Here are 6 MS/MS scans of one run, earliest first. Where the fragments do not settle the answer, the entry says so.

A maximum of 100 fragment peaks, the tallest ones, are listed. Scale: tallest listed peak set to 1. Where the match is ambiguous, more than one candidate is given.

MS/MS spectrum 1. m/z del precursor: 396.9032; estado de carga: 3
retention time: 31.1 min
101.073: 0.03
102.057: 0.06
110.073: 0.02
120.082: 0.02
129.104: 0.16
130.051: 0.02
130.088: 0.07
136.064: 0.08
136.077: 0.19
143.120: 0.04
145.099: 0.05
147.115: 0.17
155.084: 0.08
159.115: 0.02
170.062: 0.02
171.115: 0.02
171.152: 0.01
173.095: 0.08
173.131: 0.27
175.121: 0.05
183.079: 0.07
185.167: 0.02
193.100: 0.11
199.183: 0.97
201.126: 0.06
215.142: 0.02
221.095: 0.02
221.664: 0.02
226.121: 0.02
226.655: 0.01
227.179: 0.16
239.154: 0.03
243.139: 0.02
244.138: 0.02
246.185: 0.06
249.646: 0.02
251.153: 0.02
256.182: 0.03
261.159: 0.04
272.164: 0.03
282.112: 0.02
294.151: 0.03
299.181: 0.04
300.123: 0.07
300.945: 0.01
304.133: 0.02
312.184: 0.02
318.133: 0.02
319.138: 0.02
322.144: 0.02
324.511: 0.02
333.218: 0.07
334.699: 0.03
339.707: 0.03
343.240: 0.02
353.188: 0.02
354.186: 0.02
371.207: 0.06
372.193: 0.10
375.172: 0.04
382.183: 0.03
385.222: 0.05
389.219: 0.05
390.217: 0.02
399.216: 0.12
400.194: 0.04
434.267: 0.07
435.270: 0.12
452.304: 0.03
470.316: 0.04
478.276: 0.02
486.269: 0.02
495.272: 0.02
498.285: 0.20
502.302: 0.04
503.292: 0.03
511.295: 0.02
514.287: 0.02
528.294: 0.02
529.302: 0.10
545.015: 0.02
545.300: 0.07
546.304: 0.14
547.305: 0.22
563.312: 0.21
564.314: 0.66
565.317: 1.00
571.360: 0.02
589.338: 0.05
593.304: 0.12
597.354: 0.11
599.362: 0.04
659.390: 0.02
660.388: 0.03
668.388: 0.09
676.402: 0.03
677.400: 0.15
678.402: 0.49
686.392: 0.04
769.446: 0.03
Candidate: VRLTESIQNK picked at isotope +1
Match confidence: fairly high
Stretches of unproven order: V1-R2, L3-T4
Peaks accounted for: 147.115: y1, 129.104: y1-H2O, 372.193: y3-NH3, 668.388: b6-H2O, 130.088: y1-NH3, 102.057: imm. E, 371.207: y3-H2O, 589.338: y5, 389.219: y3, 261.159: y2, 599.362: b5, 686.392: b6, 470.316: b4, 502.302: y4, 101.073: imm. Q, 452.304: b4-H2O, 239.154: b2-NH3, 256.182: b2, 120.082: b2-NH3^2, 571.360: a5, 226.655: b4-H2O^2

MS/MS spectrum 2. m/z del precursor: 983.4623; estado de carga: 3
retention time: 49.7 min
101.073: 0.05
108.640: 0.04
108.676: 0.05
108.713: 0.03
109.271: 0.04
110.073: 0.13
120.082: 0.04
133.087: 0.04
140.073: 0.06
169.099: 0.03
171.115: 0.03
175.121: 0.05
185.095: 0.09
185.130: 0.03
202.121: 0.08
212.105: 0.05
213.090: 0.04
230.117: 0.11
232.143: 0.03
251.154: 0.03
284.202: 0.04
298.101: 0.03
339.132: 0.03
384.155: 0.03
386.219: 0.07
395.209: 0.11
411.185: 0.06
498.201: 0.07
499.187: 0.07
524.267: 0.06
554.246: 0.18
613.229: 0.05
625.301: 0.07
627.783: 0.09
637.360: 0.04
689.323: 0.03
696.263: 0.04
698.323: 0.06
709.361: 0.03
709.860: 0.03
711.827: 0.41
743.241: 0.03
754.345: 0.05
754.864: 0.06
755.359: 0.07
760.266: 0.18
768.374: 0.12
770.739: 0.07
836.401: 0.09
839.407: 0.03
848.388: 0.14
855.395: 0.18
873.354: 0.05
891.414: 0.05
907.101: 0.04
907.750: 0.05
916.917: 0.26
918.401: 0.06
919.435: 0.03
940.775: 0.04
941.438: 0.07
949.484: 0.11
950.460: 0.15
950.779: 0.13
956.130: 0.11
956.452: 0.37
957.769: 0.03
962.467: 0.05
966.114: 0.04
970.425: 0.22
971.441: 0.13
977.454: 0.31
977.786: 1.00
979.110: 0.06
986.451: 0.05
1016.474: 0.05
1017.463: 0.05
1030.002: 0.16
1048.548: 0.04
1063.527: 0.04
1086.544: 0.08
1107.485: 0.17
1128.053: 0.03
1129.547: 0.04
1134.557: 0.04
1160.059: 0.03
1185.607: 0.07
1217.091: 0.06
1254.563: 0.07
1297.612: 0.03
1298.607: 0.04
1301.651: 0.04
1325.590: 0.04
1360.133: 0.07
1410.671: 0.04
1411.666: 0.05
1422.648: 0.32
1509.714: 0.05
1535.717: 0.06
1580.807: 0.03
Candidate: QTGNEN(deam)MIILHC(cam)LPAFHDTETEYGR picked at isotope +1
Match confidence: very low
Alternatives: QTGNENMIILHC(cam)LPAFHDTETEYGR picked at isotope +2 (very low); QTGN(deam)ENMIILHC(cam)LPAFHDTETEYGR picked at isotope +1 (very low)
Peaks accounted for (first sequence): 977.786: parent-NH3^3 isotope, 711.827: y12^2, 1422.648: y12, 977.454: parent-NH3^3, 916.917: y15^2, 970.425: y8, 554.246: y9^2, 855.395: y7, 1107.485: y9, 1030.002: y17^2, 848.388: y14^2, 110.073: imm. H, 768.374: y13^2, 230.117: b2, 395.209: y3, 627.783: y10^2, 1086.544: y18^2, 202.121: a2, 625.301: y5, 1254.563: y10, 411.185: LHC(cam) internal, 754.864: b13-NH3^2, 212.105: b2-H2O, 101.073: a1, 175.121: y1, 754.345: y6, 213.090: b2-NH3, 120.082: imm. F, 1325.590: y11, 232.143: y2, 384.155: b4-NH3, 251.154: LH internal, 298.101: HC(cam) internal, 169.099: PA internal

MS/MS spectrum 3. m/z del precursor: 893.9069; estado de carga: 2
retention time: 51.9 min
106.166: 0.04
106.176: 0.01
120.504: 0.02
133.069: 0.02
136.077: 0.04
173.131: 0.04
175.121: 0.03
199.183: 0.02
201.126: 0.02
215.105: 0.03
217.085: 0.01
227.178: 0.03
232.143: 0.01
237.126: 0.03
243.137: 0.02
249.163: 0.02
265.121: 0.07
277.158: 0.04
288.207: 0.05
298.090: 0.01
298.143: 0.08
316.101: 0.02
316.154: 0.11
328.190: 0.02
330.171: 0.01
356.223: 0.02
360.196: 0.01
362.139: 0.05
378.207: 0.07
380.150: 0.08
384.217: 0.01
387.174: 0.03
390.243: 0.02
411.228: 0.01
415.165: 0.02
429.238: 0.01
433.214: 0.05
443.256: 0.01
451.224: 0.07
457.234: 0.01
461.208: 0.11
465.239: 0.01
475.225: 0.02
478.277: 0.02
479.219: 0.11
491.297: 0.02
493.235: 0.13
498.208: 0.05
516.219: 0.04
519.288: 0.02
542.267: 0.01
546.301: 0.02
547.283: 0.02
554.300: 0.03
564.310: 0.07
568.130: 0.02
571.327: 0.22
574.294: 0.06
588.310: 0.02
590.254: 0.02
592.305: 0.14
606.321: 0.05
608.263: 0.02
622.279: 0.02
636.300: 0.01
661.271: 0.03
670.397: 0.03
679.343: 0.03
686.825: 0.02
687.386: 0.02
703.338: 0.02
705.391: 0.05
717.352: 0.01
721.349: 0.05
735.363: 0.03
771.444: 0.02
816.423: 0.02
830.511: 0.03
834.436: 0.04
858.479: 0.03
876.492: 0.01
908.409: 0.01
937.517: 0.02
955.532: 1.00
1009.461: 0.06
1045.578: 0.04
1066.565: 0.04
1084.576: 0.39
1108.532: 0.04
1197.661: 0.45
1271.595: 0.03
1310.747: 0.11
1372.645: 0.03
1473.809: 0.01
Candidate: C(pyrocam)TAVTYVTNDHYFGR
Match confidence: low
Peaks accounted for: 1009.461: y8, 498.208: b5-H2O, 516.219: b5, 1108.532: y9, 136.077: imm. Y, 1372.645: y11, 661.271: b6-H2O, 1271.595: y10, 175.121: y1, 387.174: a4, 679.343: y5, 415.165: b4, 686.825: y11^2, 316.101: b3, 908.409: y7, 298.090: b3-H2O, 232.143: y2, 636.300: y10^2

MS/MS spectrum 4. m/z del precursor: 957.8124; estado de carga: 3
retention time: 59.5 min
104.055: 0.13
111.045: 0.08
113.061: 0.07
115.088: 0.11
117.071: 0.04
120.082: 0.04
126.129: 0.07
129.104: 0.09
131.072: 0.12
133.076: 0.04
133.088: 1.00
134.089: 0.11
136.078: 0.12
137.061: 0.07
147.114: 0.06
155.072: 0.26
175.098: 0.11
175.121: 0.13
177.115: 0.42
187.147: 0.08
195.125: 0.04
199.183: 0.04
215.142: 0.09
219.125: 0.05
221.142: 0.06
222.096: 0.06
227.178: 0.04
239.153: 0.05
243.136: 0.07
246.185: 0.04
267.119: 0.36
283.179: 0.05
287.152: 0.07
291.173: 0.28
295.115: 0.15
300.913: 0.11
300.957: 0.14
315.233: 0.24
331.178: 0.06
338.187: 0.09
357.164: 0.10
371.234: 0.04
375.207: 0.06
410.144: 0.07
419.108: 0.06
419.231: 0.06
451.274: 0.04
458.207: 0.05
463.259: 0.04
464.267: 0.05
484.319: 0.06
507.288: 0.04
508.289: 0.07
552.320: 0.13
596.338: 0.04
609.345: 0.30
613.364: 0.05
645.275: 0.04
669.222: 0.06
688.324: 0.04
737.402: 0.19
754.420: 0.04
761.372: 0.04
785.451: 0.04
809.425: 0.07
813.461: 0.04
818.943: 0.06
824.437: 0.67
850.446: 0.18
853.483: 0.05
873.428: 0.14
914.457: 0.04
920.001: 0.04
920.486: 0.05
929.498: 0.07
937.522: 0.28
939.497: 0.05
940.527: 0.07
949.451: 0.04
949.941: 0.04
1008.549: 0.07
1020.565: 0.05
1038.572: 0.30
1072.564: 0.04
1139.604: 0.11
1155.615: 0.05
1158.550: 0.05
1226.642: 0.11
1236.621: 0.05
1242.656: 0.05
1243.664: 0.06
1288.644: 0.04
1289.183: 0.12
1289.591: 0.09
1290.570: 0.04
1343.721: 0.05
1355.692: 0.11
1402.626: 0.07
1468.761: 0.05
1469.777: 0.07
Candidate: MYDSGDYSIKEILESTTISQGTLYR picked at isotope +1
Match confidence: high
Stretches of unproven order: M1-Y2, S4-D6, Y7-I9, K10-E11
Peaks accounted for: 824.437: y7, 267.119: a2, 1038.572: y9, 609.345: y5, 937.522: y8, 737.402: y6, 295.115: b2, 175.121: y1, 104.055: imm. M, 552.320: y4, 136.078: imm. Y, 1226.642: y11, 1355.692: y12, 1139.604: y10, 338.187: y2, 1402.626: b12, 410.144: b3, 669.222: b6, 484.319: IKEI internal, 1468.761: y13, 1020.565: y9-H2O, 920.486: y8-NH3, 1288.644: y23^2, 645.275: b11^2, 451.274: y3, 371.234: IKE internal, 920.001: y16^2

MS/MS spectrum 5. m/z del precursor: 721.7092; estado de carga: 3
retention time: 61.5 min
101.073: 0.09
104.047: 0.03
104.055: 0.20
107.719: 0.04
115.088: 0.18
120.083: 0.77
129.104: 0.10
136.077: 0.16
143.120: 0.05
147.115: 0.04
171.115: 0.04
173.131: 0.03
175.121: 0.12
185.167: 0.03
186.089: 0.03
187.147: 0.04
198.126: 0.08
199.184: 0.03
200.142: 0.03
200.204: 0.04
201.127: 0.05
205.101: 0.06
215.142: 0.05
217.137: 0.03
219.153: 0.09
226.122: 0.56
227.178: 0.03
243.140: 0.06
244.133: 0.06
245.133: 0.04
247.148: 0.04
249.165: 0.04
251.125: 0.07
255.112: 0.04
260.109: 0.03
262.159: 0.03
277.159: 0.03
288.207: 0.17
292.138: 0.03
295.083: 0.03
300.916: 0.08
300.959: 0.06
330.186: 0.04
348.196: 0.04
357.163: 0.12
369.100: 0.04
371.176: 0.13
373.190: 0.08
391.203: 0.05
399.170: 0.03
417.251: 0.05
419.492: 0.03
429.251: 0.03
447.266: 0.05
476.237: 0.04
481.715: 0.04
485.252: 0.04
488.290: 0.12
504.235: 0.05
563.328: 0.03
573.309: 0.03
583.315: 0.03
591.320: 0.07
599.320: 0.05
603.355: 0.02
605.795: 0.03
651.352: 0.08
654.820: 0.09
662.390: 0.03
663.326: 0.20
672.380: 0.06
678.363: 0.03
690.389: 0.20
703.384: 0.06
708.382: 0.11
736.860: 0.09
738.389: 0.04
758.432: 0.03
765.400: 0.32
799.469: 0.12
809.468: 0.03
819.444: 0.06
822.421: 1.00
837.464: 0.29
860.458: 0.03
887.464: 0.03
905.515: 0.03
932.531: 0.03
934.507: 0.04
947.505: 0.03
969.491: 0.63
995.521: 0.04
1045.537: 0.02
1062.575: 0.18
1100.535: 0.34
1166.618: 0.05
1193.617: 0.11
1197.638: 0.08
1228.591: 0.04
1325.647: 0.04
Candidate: DKFSIVFPQMFGGGYAELR picked at isotope +1
Match confidence: high
Stretches of unproven order: D1-K2, S4-I5
Peaks accounted for: 822.421: y8, 120.083: imm. F, 969.491: y9, 226.122: b2-H2O, 1100.535: y10, 765.400: y7, 837.464: b7, 663.326: y12^2, 104.055: imm. M, 690.389: b6, 1062.575: b9, 288.207: y2, 136.077: imm. Y, 488.290: y4, 175.121: y1, 357.163: PQM internal, 708.382: y6, 1193.617: b10, 101.073: imm. Q, 654.820: y12-NH3^2, 219.153: VF-CO internal, 736.860: y13^2, 373.190: b3-H2O, 651.352: y5, 591.320: b5, 819.444: b7-H2O, 205.101: FG internal, 672.380: b6-H2O, 244.133: b2, 504.235: FPQM internal, 391.203: b3, 417.251: y3, 201.127: SI internal, 447.266: FSIV internal, 1325.647: y12, 247.148: VF internal, 1228.591: y11, 330.186: FSI-H2O internal, 485.252: y9^2, 348.196: FSI internal, 934.507: b8, 245.133: FP internal, 173.131: SI-CO internal, 217.137: FP-CO internal, 809.468: a7, 563.328: a5, 260.109: QM internal, 605.795: y11-H2O^2, 573.309: b5-H2O, 1045.537: b9-NH3

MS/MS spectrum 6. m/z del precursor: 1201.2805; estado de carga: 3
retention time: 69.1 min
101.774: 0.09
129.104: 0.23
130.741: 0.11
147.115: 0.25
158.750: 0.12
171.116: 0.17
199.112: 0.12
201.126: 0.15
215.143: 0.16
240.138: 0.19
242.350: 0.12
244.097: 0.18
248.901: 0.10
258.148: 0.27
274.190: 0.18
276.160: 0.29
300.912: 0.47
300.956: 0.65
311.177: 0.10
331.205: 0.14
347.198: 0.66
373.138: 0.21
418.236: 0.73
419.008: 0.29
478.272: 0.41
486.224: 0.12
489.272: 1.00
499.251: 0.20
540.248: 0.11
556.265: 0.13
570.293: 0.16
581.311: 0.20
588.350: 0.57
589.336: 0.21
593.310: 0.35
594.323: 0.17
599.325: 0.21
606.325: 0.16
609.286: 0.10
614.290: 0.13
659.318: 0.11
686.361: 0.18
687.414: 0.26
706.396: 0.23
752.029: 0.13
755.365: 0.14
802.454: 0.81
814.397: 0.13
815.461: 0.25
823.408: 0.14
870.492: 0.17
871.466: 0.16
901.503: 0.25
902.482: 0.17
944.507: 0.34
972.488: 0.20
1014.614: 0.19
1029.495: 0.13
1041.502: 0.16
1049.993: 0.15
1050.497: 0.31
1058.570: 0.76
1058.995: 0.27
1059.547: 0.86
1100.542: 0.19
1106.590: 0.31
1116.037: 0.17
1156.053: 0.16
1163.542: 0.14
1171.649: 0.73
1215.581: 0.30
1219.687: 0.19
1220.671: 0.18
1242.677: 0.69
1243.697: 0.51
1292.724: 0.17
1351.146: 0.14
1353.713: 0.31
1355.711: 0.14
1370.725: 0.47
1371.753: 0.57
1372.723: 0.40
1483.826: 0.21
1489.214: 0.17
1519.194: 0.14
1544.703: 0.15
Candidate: EKNNISSQAQDTIDSIDQEIQALNEQVVAAAEK picked at isotope +2
Match confidence: high
Stretches of unproven order: E1-K2, S7-A9, T12-D14, S15-E19
Peaks accounted for: 489.272: y5, 1058.570: y10, 418.236: y4, 1171.649: y11, 1242.677: y12, 347.198: y3, 588.350: y6, 1370.725: y13, 944.507: y9, 1050.497: b19-NH3^2, 1353.713: y13-NH3, 1215.581: b11, 276.160: y2, 258.148: b2, 1058.995: b19^2, 687.414: y7, 147.115: y1, 815.461: y8, 129.104: y1-H2O, 599.325: b5, 373.138: DQE internal, 1483.826: y14, 972.488: b9, 581.311: b5-H2O, 240.138: b2-H2O, 1100.542: b10, 686.361: b6, 1049.993: b19-H2O^2, 1544.703: b14, 755.365: b7-H2O, 486.224: b4

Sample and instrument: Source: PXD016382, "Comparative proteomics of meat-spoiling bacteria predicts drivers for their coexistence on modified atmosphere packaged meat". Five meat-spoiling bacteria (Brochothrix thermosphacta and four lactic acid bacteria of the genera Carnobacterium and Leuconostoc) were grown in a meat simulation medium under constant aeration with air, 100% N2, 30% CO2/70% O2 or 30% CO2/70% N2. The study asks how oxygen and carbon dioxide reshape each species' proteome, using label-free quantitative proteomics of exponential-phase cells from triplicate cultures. Conditions of this sample: material: bacterial cells; medium: meat simulation medium; time: exponential growth phase. The digesting enzyme was trypsin. The peptide ions were fragmented by HCD; the mass spectrometer was Q Exactive HF-X.